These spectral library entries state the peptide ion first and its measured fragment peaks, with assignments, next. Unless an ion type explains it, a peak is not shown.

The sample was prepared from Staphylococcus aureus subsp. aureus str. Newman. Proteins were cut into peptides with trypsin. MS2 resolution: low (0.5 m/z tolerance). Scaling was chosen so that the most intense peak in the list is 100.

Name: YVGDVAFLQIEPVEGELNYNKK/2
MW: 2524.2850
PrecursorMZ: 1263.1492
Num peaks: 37
389.32 4 y3
666.29 6 y5
752.53 8 b7
779.48 7 y6
837.57 5 a8
847.62 5 b8-H2O
865.62 6 b8
948.59 11 y8-NH3
961.30 20 y16^2
965.51 26 y8
966.68 13 y8 isotope
993.55 16 b9
997.01 9 y17^2
1046.50 37 y18^2
1089.62 7 b10-NH3
1094.63 15 y9
1106.56 18 b10
1132.46 31 y20^2
1218.73 6 b11-NH3
1235.75 20 b11
1290.68 100 y11
1291.79 40 y11 isotope
1401.79 23 y12-H2O
1402.85 7 y12-H2O isotope
1419.74 72 y12
1420.85 43 y12 isotope
1532.88 63 y13
1533.88 21 y13 isotope
1642.88 5 y14-H2O
1660.93 23 y14
1661.98 16 y14 isotope
1774.00 28 y15
1775.16 27 y15 isotope
1921.04 16 y16
1922.00 12 y16 isotope
1992.20 10 y17
1993.07 8 y17 isotope
Chance of being right: 0.99

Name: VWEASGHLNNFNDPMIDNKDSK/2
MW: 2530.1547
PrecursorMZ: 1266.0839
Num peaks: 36
591.38 12 y5
592.42 3 y5 isotope
706.46 6 y6
767.57 5 b7
819.53 4 y7
880.62 10 b8
881.65 4 b8 isotope
994.63 4 b9
995.51 3 b9 isotope
1029.67 16 y9-H2O
1047.58 100 y9
1048.66 46 y9 isotope
1059.30 16 y19^2
1108.75 4 b10
1149.84 64 b20^2
1162.68 7 y10
1216.77 4 y21^2
1238.80 4 b11-NH3
1369.80 11 b12
1370.82 8 b12 isotope
1406.67 2 y12-NH3
1407.80 2 y12-NH3 isotope
1466.76 5 b13-H2O
1467.73 15 b13-NH3
1468.75 17 b13-NH3 isotope
1484.72 91 b13
1485.72 72 b13 isotope
1537.77 3 y13
1651.87 4 y14
1712.71 4 b15
1764.97 5 y15
1826.02 8 b16
1827.12 10 b16 isotope
1923.95 3 b17-NH3
1940.95 15 b17
1942.06 11 b17 isotope
Chance of being right: 0.99

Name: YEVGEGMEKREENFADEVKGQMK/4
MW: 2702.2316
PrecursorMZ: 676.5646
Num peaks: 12
265.05 4 a2
293.13 5 b2
591.32 2 y5
604.02 19 y15^3
709.58 9 y18^3
710.30 2 b12-H2O^2
752.53 3 y19^3
771.77 57 y20^3
804.79 100 y21^3
847.72 10 y22^3
943.26 2 b16^2
1007.77 5 b17^2
Chance of being right: 0.99

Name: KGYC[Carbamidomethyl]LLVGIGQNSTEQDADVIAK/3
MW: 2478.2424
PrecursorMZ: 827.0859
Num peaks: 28
430.31 13 y4
545.36 12 y5
605.33 12 b5-NH3
637.07 22 y12-H2O^2
652.46 26 b12^2
710.05 27 y13^2
729.36 21 y14-H2O^2
731.45 48 y7
735.43 30 b6
738.55 41 y14^2
834.40 34 b7
859.54 46 y8
891.48 33 b8
892.52 23 b8 isotope
929.53 18 y18^2
988.46 51 y9
1004.53 100 b9
1005.71 17 b9 isotope
1066.26 32 y20^2 or b20-H2O^2
1089.60 33 y10
1090.63 20 y10 isotope
1131.75 35 b21^2
1167.03 21 b22^2 or y22-H2O^2
1189.67 12 b11
1273.73 10 y12-NH3
1290.77 15 y12
1303.76 9 b12
1475.79 12 y14
Chance of being right: 0.99